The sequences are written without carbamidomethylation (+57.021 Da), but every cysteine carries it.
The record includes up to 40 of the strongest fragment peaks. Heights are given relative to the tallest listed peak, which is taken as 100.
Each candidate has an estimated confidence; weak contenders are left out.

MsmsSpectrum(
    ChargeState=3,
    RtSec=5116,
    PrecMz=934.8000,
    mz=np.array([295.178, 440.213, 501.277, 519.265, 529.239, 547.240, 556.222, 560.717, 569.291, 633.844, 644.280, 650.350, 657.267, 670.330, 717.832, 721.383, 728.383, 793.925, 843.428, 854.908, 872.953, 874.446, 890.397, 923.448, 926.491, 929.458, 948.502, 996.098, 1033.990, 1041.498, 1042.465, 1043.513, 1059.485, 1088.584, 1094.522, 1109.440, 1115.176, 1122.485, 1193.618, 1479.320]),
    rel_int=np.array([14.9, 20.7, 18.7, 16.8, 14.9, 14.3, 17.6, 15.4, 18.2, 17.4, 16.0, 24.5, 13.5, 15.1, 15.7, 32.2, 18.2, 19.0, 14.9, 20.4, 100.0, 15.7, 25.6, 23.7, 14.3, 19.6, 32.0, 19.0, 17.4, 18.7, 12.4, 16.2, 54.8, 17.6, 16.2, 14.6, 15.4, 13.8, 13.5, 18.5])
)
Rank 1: MSTNINNNGLPNIDDLQNLANELFK - possible
Interpreted peaks: 1059.485 [b10], 721.383 [y6], 948.502 [y8], 650.350 [y5], 440.213 [int(PNID)], 1041.498 [b10-18], 644.280 [b6-17], 529.239 [b5-18], 1042.465 [b10-17]

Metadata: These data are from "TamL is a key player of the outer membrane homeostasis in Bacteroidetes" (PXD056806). The sample analysed here came from Flavobacterium johnsoniae. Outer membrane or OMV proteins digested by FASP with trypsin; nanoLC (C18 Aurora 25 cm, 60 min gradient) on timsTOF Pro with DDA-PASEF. Sample details: medium: CYE medium. Digestion enzyme: trypsin. Note that the instrument was timsTOF Pro.